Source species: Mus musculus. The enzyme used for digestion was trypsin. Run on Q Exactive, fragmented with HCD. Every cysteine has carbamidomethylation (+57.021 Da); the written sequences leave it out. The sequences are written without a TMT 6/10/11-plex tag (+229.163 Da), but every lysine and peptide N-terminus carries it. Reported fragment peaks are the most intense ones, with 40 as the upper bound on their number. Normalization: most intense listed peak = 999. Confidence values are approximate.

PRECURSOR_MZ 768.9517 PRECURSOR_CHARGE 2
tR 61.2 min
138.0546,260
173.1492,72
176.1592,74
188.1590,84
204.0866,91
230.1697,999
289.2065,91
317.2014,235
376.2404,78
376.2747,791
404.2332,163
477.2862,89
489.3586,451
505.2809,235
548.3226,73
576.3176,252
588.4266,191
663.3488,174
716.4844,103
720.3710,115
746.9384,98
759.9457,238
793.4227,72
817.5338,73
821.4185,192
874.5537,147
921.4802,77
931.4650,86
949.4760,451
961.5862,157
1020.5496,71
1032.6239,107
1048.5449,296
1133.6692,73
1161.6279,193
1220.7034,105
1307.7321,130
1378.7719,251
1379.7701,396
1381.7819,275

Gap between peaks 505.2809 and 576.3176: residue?
With a residue mass of 71.0371, alanine (A) matches the gap of 71.0367.

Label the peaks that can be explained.
y1 (376.27), y2 (489.36), y3 (588.43), y4 (716.48), y5 (817.53), y6 (874.55), y7 (961.59), y8 (1032.62), y9 (1133.67), y10 (1220.70), b1 (317.20), b2 (404.23), b3 (505.28), b4 (576.32), b5 (663.35), b6 (720.37), b7 (821.42), b8 (949.48), b9 (1048.54), b10 (1161.63), b8-18 (931.47), a1 (289.21), a2 (376.24), a3 (477.29), a4 (548.32), a7 (793.42), a8 (921.48), a9 (1020.55), prec-18^2+ (759.95), intact tag (230.17)

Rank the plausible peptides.
1) SSTASGTQVLK (prob. 0.99)

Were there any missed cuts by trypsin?
No, none.

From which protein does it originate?
Integrin alpha-5 (Itga5, P11688), residues 904 to 914.